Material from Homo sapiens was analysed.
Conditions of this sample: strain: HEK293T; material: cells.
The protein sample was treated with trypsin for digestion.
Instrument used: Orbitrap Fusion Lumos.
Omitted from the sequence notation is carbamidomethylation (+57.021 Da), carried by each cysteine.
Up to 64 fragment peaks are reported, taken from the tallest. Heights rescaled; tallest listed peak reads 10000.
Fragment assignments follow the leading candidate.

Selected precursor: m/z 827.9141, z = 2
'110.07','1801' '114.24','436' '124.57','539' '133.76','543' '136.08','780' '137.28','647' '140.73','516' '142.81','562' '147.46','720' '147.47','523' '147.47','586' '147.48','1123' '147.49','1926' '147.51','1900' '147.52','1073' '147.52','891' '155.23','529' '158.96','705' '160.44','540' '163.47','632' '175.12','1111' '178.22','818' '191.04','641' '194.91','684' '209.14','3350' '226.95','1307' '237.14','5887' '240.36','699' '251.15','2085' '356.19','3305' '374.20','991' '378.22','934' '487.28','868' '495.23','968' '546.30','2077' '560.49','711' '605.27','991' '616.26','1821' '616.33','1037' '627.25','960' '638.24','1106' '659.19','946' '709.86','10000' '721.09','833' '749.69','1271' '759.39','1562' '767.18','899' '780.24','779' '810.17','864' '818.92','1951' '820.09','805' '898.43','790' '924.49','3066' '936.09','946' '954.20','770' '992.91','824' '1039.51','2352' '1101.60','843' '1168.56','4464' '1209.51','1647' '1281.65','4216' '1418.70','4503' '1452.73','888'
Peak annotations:
ion	m/z
y1	175.12
y8	924.49
y9	1039.51
y10	1168.56
y11	1281.65
y12	1418.70
y12^2	709.86
y13^2	759.39
b2	237.14
b3	374.20
b4	487.28
b5	616.33
b3-H2O	356.19
a2	209.14
precursor-H2O^2	818.92
internal-HL	251.15
imm. H	110.07
imm. Y	136.08
Top hit: HVHLEN[+0.9840]ATEYATLR (confident, 98%)
Modified residues: deamidation on N6
Chemical formula: C72H111N21O24
Monoisotopic mass: 1653.8111 Da
Share of listed intensity explained: 56%
Bond coverage: 7 of 13
Protein match: Uncharacterized protein C11orf52 (C11orf52, Q96A22)
Protein's organism: Homo sapiens
Measured neutral mass: 1653.814 Da